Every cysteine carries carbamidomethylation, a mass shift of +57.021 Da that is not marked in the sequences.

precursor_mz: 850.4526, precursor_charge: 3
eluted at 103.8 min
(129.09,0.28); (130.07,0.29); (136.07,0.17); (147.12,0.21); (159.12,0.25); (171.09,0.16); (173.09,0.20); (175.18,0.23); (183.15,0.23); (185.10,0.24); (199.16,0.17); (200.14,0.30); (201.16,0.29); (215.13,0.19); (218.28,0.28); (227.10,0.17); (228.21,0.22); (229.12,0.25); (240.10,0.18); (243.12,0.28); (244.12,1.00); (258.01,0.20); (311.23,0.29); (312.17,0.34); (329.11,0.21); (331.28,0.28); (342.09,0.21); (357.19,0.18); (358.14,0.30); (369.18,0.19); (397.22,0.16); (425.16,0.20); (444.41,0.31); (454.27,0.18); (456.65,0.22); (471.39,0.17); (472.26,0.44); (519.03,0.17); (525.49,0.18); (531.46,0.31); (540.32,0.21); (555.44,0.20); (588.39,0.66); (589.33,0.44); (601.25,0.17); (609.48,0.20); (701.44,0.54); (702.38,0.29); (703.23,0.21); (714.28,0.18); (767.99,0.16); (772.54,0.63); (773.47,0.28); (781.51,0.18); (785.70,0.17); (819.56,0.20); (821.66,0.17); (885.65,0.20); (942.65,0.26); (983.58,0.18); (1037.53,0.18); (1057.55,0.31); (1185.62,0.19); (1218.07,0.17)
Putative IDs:
#1 IEQLAVPARAVGGFVEMSLDTFAK 0.90
Modified residues: none | Elemental formula: C115H185N29O34S | Precursor mass error: +0.0 ppm | Matched intensity: 20% | Backbone bonds with an ion: 9 of 23 | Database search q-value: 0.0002 | Protein's organism: Mycolicibacterium smegmatis | Observed mass: 2548.336 Da | Order taken from the database: I1-E2, Q3-A5, V6-A10, G12-E16, S18-T21
Annotated peaks: 129.09 is y1-H2O+ | 130.07 is y1-NH3+ | 147.12 is y1+ | 183.15 is y3++ | 200.14 is y2-H2O+ | 215.13 is a2+ | 218.28 is y2+ | 243.12 is b2+ | 525.49 is b10++ | 555.44 is b5+ | 701.44 is y13++ | 781.51 is y7+ | 819.56 is b16++

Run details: Biological source: Mycolicibacterium smegmatis. Sample details: material: whole cells; medium: Middlebrook 7H9; time: mid-exponential phase (OD600 0.8); genotype: nagA deletion mutant. Proteins were proteolysed with trypsin. Tandem mass spectra were obtained on Orbitrap Fusion. MS2 resolution: low (0.5 m/z tolerance).